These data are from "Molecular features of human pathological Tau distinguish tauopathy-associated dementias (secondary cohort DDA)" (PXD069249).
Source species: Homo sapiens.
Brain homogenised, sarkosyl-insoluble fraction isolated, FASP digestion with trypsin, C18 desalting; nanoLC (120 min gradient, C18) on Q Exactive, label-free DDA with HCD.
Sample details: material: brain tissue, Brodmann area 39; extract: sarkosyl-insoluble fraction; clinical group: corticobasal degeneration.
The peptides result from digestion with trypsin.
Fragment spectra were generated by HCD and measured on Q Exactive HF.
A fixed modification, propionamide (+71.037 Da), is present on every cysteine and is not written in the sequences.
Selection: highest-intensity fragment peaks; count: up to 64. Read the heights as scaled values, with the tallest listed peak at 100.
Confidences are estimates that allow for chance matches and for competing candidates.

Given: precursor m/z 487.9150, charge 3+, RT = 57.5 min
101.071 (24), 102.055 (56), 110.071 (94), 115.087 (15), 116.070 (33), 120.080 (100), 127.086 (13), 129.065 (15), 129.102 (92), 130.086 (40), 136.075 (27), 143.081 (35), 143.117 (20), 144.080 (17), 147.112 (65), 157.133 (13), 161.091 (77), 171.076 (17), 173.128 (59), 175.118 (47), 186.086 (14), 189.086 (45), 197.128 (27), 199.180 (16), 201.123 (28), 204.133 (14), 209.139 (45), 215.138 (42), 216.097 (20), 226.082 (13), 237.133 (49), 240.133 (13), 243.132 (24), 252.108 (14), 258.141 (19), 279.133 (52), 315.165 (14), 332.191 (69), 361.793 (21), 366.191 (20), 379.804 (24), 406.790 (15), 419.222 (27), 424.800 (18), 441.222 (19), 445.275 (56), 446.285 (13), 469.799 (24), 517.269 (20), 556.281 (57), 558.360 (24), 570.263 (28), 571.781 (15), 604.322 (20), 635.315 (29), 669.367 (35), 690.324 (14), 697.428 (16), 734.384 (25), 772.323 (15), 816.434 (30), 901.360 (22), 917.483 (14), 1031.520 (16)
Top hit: TSLENTFIHNTGK
P(correct): 0.99
Modifications: none
Theoretical neutral mass: 1460.7260 Da
Mass error: -1.9 ppm
Share of listed intensity explained: 40%
Cleavages seen: 9 of 12
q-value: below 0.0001
Species: Homo sapiens
Residues whose order the peaks leave open: T1-S2, L3-E4, N10-T11
Marked peaks: 120.08 is F immonium | 110.07 is H immonium | 129.10 is y1-H2O | 161.09 is a2 | 147.11 is y1 | 556.28 is y5 | 102.06 is E immonium | 189.09 is b2 | 130.09 is y1-NH3 | 669.37 is y6 | 816.43 is y7 | 419.22 is y4 | 171.08 is b2-H2O | 1031.52 is y9 | 571.78 is y10-H2O++ | 917.48 is y8 | 204.13 is y2